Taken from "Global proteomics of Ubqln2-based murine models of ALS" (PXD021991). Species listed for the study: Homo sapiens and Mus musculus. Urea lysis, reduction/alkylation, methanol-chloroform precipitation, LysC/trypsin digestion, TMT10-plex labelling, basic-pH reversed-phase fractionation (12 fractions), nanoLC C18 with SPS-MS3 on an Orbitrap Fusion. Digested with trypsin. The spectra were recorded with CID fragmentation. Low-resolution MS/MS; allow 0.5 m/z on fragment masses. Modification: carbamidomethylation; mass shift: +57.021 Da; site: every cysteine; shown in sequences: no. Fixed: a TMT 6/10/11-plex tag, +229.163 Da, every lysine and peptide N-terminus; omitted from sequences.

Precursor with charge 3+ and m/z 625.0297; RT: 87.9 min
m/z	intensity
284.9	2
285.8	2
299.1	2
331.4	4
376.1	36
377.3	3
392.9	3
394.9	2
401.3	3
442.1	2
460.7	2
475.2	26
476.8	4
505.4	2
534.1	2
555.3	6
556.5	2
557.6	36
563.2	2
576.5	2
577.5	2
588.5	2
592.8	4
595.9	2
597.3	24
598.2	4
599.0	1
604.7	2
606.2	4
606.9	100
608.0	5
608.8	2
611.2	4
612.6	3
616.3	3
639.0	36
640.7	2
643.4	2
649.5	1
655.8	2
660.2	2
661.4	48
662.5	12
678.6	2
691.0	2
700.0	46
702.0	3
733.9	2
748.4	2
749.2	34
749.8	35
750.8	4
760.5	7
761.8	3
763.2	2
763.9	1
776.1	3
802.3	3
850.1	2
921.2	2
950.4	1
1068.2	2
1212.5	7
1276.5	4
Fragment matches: 376.1 [y1], 475.2 [y2], 661.4 [y3], 331.4 [y3++], 760.5 [y4], 1276.5 [y8], 639.0 [y8++], 401.3 [b2], 597.3 [b4], 557.6 [b8++], 1212.5 [b9], 606.9 [b9++], 700.0 [b10++], 749.8 [b11++], 643.4 [y3-H2O], 377.3 [y1 M+1], 598.2 [b4 M+1], 662.5 [y3 M+1]
Ranking:
  GNPVPQQYVWVK	0.99
Modifications: only the fixed ones
Molecular formula: C83[13C]8H139N19[15N]2O21
Mass error: +0.5 ppm
Bond coverage: 6 of 11
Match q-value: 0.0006
From protein: Cell adhesion molecule 3 (Cadm3, Q99N28)
Protein positions: 256-267
Organism: Mus musculus
Neutral mass: 1872.067 Da
Residues whose order the peaks leave open: G1-N2, P3-V4, P5-Y8